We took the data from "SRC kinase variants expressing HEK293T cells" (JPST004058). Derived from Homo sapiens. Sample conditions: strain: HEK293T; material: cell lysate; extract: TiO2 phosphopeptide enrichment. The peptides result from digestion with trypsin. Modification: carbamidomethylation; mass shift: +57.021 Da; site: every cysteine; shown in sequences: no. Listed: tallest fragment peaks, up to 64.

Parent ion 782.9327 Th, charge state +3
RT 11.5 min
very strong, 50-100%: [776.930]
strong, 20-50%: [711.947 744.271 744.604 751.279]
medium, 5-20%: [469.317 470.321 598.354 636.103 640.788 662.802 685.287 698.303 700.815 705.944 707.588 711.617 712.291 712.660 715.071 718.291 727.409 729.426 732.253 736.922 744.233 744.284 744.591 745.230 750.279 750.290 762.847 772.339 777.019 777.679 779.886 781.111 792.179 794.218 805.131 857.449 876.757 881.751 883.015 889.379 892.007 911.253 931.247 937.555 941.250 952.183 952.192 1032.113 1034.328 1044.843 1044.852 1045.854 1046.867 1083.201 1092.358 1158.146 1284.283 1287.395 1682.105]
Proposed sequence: EES[Phospho]S[Phospho]DDEDKES[Phospho]EEEPPKK (prob. 60%)
Assignments: y4+ at 469.317, y5+ at 598.354, y10++ at 640.788, y11++ at 698.303, y6+ at 727.409, p-H3PO4+++ at 750.279, p-H2O+++ at 776.930, b6-H2O+ at 805.131, b7+ at 952.183, y16++ at 1044.852